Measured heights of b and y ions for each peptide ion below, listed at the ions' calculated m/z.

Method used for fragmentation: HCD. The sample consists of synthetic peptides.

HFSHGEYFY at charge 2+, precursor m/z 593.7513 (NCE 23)
m/z 182.081 (I=17) (y1);
m/z 283.627 (I=1) (b5++);
m/z 285.135 (I=5) (b2);
m/z 329.150 (I=32) (y2);
m/z 348.148 (I=13) (b6++);
m/z 372.167 (I=1) (b3);
m/z 429.680 (I=100) (b7++);
m/z 492.213 (I=5) (y3);
m/z 503.214 (I=92) (b8++);
m/z 509.226 (I=5) (b4);
m/z 566.247 (I=2) (b5);
m/z 621.255 (I=1) (y4);
m/z 678.277 (I=1) (y5);
m/z 695.290 (I=17) (b6);
m/z 815.336 (I=1) (y6);
m/z 858.353 (I=36) (b7);
m/z 902.368 (I=4) (y7);
m/z 1005.421 (I=13) (b8);
m/z 1049.436 (I=4) (y8)

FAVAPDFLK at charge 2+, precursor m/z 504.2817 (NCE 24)
m/z 147.113 (I=2) (y1);
m/z 219.113 (I=100) (b2);
m/z 260.197 (I=1) (y2);
m/z 310.176 (I=9) (y5++);
m/z 318.181 (I=28) (b3);
m/z 345.695 (I=1) (y6++);
m/z 389.218 (I=7) (b4);
m/z 395.229 (I=6) (y7++);
m/z 407.265 (I=4) (y3);
m/z 430.747 (I=1) (y8++);
m/z 486.271 (I=1) (b5);
m/z 522.292 (I=1) (y4);
m/z 601.298 (I=1) (b6);
m/z 619.345 (I=49) (y5);
m/z 690.382 (I=53) (y6);
m/z 748.366 (I=1) (b7);
m/z 789.451 (I=80) (y7);
m/z 860.488 (I=16) (y8)

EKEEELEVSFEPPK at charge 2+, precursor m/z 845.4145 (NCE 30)
m/z 147.113 (I=4) (y1);
m/z 244.166 (I=20) (y2);
m/z 258.145 (I=7) (b2);
m/z 341.218 (I=100) (y3);
m/z 387.187 (I=11) (b3);
m/z 470.261 (I=5) (y4);
m/z 516.230 (I=3) (b4);
m/z 617.329 (I=3) (y5);
m/z 645.273 (I=3) (b5);
m/z 704.361 (I=15) (y6);
m/z 758.357 (I=4) (b6);
m/z 780.893 (I=5) (y13++);
m/z 803.430 (I=10) (y7);
m/z 887.399 (I=3) (b7);
m/z 932.472 (I=13) (y8);
m/z 986.468 (I=4) (b8);
m/z 1045.556 (I=13) (y9);
m/z 1073.500 (I=2) (b9);
m/z 1174.599 (I=11) (y10);
m/z 1220.568 (I=3) (b10);
m/z 1303.642 (I=13) (y11);
m/z 1349.611 (I=7) (b11);
m/z 1432.684 (I=18) (y12);
m/z 1446.663 (I=1) (b12)

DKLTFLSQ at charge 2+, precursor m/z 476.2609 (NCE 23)
m/z 147.076 (I=69) (y1);
m/z 234.108 (I=100) (y2);
m/z 244.129 (I=20) (b2);
m/z 347.193 (I=9) (y3);
m/z 357.213 (I=11) (b3);
m/z 359.710 (I=1) (b6++);
m/z 403.226 (I=3) (b7++);
m/z 458.261 (I=18) (b4);
m/z 494.261 (I=10) (y4);
m/z 595.309 (I=2) (y5);
m/z 605.329 (I=21) (b5);
m/z 718.413 (I=28) (b6);
m/z 805.445 (I=13) (b7);
m/z 836.488 (I=1) (y7)

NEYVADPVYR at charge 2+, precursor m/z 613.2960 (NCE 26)
m/z 175.119 (I=4) (y1);
m/z 244.093 (I=73) (b2);
m/z 338.182 (I=3) (y2);
m/z 407.156 (I=83) (b3);
m/z 410.222 (I=1) (y7++);
m/z 437.251 (I=1) (y3);
m/z 491.753 (I=4) (y8++);
m/z 506.225 (I=14) (b4);
m/z 534.303 (I=86) (y4);
m/z 577.262 (I=3) (b5);
m/z 649.330 (I=26) (y5);
m/z 692.289 (I=2) (b6);
m/z 720.367 (I=100) (y6);
m/z 819.436 (I=76) (y7);
m/z 888.410 (I=1) (b8);
m/z 982.499 (I=82) (y8);
m/z 1111.542 (I=1) (y9)

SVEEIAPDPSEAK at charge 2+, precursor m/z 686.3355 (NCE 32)
m/z 147.113 (I=15) (y1);
m/z 187.108 (I=42) (b2);
m/z 218.150 (I=12) (y2);
m/z 316.150 (I=21) (b3);
m/z 347.193 (I=6) (y3);
m/z 372.182 (I=18) (y7++);
m/z 434.225 (I=5) (y4);
m/z 445.193 (I=34) (b4);
m/z 531.277 (I=100) (y5);
m/z 558.277 (I=5) (b5);
m/z 646.304 (I=9) (y6);
m/z 743.357 (I=77) (y7);
m/z 814.394 (I=61) (y8);
m/z 927.478 (I=18) (y9);
m/z 1056.521 (I=8) (y10);
m/z 1185.563 (I=6) (y11)

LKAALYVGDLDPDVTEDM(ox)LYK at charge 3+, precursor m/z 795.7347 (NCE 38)
m/z 147.113 (I=54) (y1);
m/z 242.186 (I=38) (b2);
m/z 310.176 (I=84) (y2);
m/z 313.223 (I=24) (b3);
m/z 384.261 (I=58) (b4);
m/z 423.260 (I=46) (y3);
m/z 497.345 (I=45) (b5);
m/z 570.296 (I=44) (y4);
m/z 613.784 (I=12) (y10++);
m/z 660.408 (I=68) (b6);
m/z 685.323 (I=42) (y5);
m/z 759.476 (I=55) (b7);
m/z 814.365 (I=39) (y6);
m/z 915.413 (I=100) (y7);
m/z 931.525 (I=45) (b9);
m/z 1014.481 (I=37) (y8);
m/z 1129.508 (I=37) (y9);
m/z 1159.636 (I=35) (b11);
m/z 1226.561 (I=36) (y10);
m/z 1371.715 (I=11) (b13)

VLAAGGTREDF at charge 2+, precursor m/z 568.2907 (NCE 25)
m/z 166.086 (I=4) (y1);
m/z 213.160 (I=92) (b2);
m/z 281.113 (I=2) (y2);
m/z 284.197 (I=47) (b3);
m/z 355.234 (I=12) (b4);
m/z 391.177 (I=2) (y7++);
m/z 410.156 (I=1) (y3);
m/z 412.255 (I=3) (b5);
m/z 426.696 (I=4) (y8++);
m/z 428.238 (I=1) (b9++);
m/z 462.215 (I=13) (y9++);
m/z 469.277 (I=1) (b6);
m/z 485.751 (I=2) (b10++);
m/z 518.757 (I=8) (y10++);
m/z 566.257 (I=2) (y4);
m/z 570.325 (I=1) (b7);
m/z 667.305 (I=3) (y5);
m/z 724.326 (I=11) (y6);
m/z 726.426 (I=1) (b8);
m/z 781.348 (I=53) (y7);
m/z 852.385 (I=43) (y8);
m/z 855.468 (I=1) (b9);
m/z 923.422 (I=100) (y9);
m/z 970.495 (I=2) (b10);
m/z 1036.506 (I=7) (y10)

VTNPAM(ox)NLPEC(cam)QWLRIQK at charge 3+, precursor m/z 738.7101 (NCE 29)
m/z 138.089 (I=2) (y2++);
m/z 147.113 (I=11) (y1);
m/z 201.123 (I=22) (b2);
m/z 275.171 (I=5) (y2);
m/z 315.166 (I=6) (b3);
m/z 388.255 (I=5) (y3);
m/z 483.256 (I=2) (b5);
m/z 544.357 (I=12) (y4);
m/z 566.308 (I=9) (y8++);
m/z 630.830 (I=3) (y9++);
m/z 657.441 (I=8) (y5);
m/z 679.356 (I=40) (y10++);
m/z 735.898 (I=15) (y11++);
m/z 792.919 (I=16) (y12++);
m/z 843.520 (I=7) (y6);
m/z 866.437 (I=26) (y13++);
m/z 901.956 (I=19) (y14++);
m/z 950.482 (I=100) (y15++);
m/z 971.578 (I=5) (y7);
m/z 1007.503 (I=29) (y16++);
m/z 1058.027 (I=8) (y17++);
m/z 1131.609 (I=7) (y8);
m/z 1260.652 (I=3) (y9);
m/z 1357.704 (I=43) (y10);
m/z 1584.832 (I=3) (y12)

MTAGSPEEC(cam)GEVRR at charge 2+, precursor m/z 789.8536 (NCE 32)
m/z 175.119 (I=90) (y1);
m/z 233.095 (I=33) (b2);
m/z 430.288 (I=25) (y3);
m/z 453.217 (I=37) (y7++);
m/z 566.264 (I=100) (y9++);
m/z 609.780 (I=31) (y10++);
m/z 638.291 (I=32) (y11++);
m/z 673.810 (I=51) (y12++);
m/z 724.333 (I=53) (y13++);
m/z 776.383 (I=33) (y6);
m/z 1131.521 (I=52) (y9);
m/z 1149.419 (I=18) (b11);
m/z 1275.575 (I=21) (y11);
m/z 1404.588 (I=39) (b13)